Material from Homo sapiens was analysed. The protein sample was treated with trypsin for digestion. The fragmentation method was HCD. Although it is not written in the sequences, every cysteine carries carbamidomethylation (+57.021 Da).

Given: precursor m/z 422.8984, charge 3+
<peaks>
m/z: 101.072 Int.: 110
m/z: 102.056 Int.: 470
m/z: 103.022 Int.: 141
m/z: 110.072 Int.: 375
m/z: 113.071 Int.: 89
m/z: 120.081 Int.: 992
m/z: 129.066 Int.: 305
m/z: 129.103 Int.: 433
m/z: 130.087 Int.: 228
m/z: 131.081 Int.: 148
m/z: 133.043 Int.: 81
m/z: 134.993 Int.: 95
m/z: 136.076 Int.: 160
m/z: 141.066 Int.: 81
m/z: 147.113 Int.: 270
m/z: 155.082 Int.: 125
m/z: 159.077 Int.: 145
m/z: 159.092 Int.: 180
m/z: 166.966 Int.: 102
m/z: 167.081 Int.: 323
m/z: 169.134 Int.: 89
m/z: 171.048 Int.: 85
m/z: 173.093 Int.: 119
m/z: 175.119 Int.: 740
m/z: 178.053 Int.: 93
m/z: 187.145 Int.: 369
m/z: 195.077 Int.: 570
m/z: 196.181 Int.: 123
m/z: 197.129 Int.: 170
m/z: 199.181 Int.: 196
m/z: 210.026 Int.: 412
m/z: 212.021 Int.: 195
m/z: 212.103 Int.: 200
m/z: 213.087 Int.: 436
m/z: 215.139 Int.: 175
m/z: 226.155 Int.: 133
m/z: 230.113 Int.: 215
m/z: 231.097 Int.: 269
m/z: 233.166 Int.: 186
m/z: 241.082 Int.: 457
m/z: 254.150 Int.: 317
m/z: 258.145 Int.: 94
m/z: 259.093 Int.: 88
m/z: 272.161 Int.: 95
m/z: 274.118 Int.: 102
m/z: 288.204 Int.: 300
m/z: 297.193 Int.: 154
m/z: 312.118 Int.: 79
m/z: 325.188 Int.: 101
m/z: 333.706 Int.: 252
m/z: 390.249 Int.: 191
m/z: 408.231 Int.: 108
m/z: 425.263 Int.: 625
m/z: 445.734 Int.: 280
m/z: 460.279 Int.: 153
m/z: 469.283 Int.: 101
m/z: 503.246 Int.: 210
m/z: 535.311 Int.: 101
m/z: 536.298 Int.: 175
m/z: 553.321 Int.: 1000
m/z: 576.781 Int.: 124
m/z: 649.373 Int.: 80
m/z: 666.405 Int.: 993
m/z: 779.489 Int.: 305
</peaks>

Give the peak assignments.
- y1+, 175.119
- y2+, 288.204
- y3+, 425.263
- y4+, 553.321
- y5+, 666.405
- y5++, 333.706
- y6+, 779.489
- y6++, 390.249
- y8++, 469.283
- b2+, 259.093
- y4-H2O+, 535.311
- y4-NH3+, 536.298
- y5-NH3+, 649.373
- y8-H2O++, 460.279
- b2-H2O+, 241.082
- b3-H2O+, 312.118
- a1+, 102.056
- a2+, 231.097
- int AG, 129.066
- int GT-CO, 131.081
- int GT-H2O, 141.066
- int GT, 159.077
- int TL-CO, 187.145
- int TL-H2O, 197.129
- int AGT-H2O, 212.103
- int TL, 215.139
- int AGT, 230.113
- int GTL-H2O, 254.150
- int GTL, 272.161
- immonium Q, 101.072
- immonium H, 110.072

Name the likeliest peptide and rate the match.
- EEAGTLLQHLR [confident]

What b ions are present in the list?
b2.

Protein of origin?
Leucine-rich repeat-containing protein 75A (LRRC75A, Q8NAA5), residues 71 to 81.

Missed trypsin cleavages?
No missed cleavages.

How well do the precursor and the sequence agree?
The m/z calculates to 422.8982, so the error is +0.5 ppm.